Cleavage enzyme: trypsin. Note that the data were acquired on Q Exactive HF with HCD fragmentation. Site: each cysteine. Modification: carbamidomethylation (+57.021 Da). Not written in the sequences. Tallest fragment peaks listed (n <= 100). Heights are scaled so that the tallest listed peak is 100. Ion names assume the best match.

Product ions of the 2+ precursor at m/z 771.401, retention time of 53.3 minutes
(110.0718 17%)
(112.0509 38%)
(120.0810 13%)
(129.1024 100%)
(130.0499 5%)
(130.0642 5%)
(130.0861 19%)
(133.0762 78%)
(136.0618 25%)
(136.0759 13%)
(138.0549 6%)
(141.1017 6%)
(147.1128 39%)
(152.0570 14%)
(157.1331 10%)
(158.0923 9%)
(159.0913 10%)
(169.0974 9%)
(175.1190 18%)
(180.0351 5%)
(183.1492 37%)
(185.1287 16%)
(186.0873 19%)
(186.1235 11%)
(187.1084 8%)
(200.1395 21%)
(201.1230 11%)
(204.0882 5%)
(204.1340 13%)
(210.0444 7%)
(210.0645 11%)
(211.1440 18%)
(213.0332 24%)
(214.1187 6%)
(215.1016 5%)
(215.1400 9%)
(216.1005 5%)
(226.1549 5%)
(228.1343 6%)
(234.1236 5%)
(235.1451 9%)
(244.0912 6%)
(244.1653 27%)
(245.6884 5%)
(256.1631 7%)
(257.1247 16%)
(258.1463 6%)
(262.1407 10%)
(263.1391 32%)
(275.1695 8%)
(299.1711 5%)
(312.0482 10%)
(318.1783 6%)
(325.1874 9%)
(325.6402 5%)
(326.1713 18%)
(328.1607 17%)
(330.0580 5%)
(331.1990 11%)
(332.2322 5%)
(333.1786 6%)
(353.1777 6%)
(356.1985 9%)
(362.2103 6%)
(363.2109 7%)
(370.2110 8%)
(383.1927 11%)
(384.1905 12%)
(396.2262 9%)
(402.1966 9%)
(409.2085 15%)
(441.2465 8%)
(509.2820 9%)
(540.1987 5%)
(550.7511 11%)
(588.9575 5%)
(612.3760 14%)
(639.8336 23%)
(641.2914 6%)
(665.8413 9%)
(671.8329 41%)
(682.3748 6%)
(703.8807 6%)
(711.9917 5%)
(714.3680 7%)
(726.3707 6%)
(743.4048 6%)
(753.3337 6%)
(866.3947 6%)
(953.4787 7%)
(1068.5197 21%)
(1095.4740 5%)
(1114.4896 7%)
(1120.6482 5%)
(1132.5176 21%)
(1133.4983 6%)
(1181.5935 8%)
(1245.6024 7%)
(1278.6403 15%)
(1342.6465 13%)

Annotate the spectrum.
129.1024 y1-18
130.0861 y1-17
147.1128 y1
200.1395 b2
226.1549 y2-18
244.1653 y2
331.1990 y3
383.1927 b7-18^2
612.3760 y6
639.8336 y12-64^2
671.8329 y12^2
1068.5197 y10-64
1132.5176 y10
1245.6024 y11
1342.6465 y12

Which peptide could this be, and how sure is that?
AKPLDEEM(+15.99)PLASPK
Conf.: 0.99

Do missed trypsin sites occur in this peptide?
Missed sites: 0.

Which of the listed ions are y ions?
y1, y2, y3, y6, y10, y11 and y12.

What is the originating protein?
Protoheme IX farnesyltransferase, mitochondrial (cox-10, K8ES01, Caenorhabditis elegans), residues 35 to 48.